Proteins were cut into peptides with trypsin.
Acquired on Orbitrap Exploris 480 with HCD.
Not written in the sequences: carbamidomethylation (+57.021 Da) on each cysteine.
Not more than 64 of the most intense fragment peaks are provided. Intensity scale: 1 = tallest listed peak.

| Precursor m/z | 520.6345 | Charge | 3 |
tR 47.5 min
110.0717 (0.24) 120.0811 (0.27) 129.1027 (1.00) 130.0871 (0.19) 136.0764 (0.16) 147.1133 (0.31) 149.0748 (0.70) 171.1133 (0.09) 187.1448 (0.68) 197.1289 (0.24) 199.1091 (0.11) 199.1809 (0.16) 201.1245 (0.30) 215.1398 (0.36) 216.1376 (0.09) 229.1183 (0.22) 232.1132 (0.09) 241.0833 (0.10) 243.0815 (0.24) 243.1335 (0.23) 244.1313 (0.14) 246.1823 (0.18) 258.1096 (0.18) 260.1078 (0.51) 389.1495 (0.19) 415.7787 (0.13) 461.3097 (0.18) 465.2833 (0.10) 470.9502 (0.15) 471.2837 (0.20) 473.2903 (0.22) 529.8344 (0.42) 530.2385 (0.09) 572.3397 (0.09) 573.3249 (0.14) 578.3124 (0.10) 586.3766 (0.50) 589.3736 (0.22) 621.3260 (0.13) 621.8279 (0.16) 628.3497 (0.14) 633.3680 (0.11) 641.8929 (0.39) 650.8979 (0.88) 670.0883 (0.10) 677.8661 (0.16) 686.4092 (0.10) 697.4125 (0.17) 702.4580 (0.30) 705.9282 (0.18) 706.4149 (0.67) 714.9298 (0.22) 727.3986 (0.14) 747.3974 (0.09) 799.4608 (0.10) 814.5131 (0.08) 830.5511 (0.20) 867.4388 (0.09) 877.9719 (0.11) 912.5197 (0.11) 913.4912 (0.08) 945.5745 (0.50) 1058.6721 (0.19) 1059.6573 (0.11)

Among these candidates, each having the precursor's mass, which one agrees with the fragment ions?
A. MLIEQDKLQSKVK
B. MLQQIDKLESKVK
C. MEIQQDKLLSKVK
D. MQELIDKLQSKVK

Pick D, MQELIDKLQSKVK.

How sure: very high
Labelled peaks: y1 147.11; y2 246.18; y4 461.31; y5 589.37; y6 702.46; y7 830.55; y7(2+) 415.78; y8 945.57; y8(2+) 473.29; y9 1058.67; y9(2+) 529.83; y10(2+) 586.38; y11(2+) 650.90; y12(2+) 714.93; b2 260.11; b3 389.15; y1-H2O 129.10; y1-NH3 130.09; y5-NH3 572.34; y11-H2O(2+) 641.89; y12-H2O(2+) 705.93; y12-NH3(2+) 706.41; b2-NH3 243.08; a2 232.11; ID-CO internal 201.12; EL-CO internal 215.14; ID internal 229.12; EL internal 243.13; DK internal 244.13; QE internal 258.11